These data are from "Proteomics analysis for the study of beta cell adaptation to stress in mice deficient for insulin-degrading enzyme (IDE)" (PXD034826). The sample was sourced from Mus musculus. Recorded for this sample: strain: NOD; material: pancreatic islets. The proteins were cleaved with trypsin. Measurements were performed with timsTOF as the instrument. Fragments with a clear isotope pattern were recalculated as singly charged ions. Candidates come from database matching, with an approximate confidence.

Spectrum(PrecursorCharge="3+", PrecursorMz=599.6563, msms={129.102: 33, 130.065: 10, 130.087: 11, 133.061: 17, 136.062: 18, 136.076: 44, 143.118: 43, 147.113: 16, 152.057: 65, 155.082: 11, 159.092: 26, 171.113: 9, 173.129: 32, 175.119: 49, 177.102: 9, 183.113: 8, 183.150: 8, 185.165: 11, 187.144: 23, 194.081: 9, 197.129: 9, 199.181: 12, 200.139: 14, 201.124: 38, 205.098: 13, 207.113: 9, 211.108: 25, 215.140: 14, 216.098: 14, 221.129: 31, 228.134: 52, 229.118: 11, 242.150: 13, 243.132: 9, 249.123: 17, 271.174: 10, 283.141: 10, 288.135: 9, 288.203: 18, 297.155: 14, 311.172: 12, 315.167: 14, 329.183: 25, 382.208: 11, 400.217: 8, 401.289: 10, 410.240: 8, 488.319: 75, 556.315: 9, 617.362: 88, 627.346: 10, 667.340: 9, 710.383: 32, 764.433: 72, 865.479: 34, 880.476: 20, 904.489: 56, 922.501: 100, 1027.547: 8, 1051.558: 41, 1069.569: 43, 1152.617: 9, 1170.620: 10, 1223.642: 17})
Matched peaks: 175.119 [y1 +R], 288.203 [y2 +L], 401.289 [y3 +L], 488.319 [y4 +S], 617.362 [y5 +E], 764.433 [y6 +F], 865.479 [y7 +T], 922.501 [y8 +G], 1069.569 [y9 +F], 1170.620 [y10 +T], 228.134 [b2 +VQ], 315.167 [b3 +S], 556.315 [b5 +LQ], 627.346 [b6 +A], 271.174 [y2-NH3], 904.489 [y8-H2O], 1051.558 [y9-H2O], 1152.617 [y10-H2O], 1223.642 [y11-H2O], 211.108 [b2-NH3], 297.155 [b3-H2O], 410.240 [b4-H2O], 710.383 [b7-H2O], 200.139 [a2], 173.129 [internal SL-CO], 177.102 [internal FG-CO], 183.113 [internal SL-H2O], 201.124 [internal SL], 205.098 [internal FG], 216.098 [internal QS], 221.129 [internal TF-CO], 242.150 [internal LQ], 249.123 [internal TF], 311.172 [internal QSL-H2O], 329.183 [internal QSL], 400.217 [internal SLQA]
Top hit: VQSLQATFGTFESLLR [0.99]
Precursor error: +0.1 ppm
Bond coverage: 13 of 15
Source protein: Cytoskeleton-associated protein 4 (Ckap4, Q8BMK4)
Residues: 141-156
Measured neutral mass: 1795.947 Da
Residues the ladder does not order: V1-Q2, L4-Q5